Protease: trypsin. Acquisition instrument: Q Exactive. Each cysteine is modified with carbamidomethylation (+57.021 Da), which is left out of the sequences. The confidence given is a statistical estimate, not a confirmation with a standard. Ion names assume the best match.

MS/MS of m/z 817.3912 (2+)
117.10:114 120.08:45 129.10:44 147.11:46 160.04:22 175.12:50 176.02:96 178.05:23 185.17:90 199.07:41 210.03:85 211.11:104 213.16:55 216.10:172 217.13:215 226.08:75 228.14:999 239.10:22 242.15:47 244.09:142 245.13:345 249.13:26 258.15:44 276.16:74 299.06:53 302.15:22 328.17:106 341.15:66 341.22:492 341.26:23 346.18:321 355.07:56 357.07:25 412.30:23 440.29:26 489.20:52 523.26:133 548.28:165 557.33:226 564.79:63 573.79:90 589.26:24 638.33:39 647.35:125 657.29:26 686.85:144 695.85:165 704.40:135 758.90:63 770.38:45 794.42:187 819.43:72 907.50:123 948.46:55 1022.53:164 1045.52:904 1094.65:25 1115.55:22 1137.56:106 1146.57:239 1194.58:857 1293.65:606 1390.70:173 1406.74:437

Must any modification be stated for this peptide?
No, there is none to report.

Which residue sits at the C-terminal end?
K, that is, lysine.

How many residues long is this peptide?
Its length is 14 residues.

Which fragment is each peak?
147.11 y1 +K | 276.16 y2 +E | 557.33 y5 +PAI | 704.40 y6 +F | 819.43 y7 +D | 948.46 y8 +E | 1045.52 y9 +P | 523.26 y9^2 | 1146.57 y10 +T | 573.79 y10^2 | 1293.65 y11 +F | 1390.70 y12 +P | 695.85 y12^2 | 244.09 b2 +NE | 341.15 b3 +P | 589.26 b5 +FT | 129.10 y1-18 | 258.15 y2-18 | 564.79 y10-18^2 | 638.33 y11-18^2 | 686.85 y12-18^2 | 226.08 b2-18 | 216.10 a2 | 328.17 int. PFT-18 | 346.18 int. PFT | 489.20 int. PEDF | 657.29 int. PEDFPA | 120.08 imm. F

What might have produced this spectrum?
NEPFTPEDFPAIEK (99%)
Another precursor seems to contribute: VQLVGDDLFVTNSAR [z=2] - 175.12 y1 | 228.14 b2 | 341.22 b3 | 440.29 b4 | 548.28 y5 | 647.35 y6 | 794.42 y7 | 907.50 y8 | 1022.53 y9 | 1137.56 y10 | 1194.58 y11 | 1406.74 y13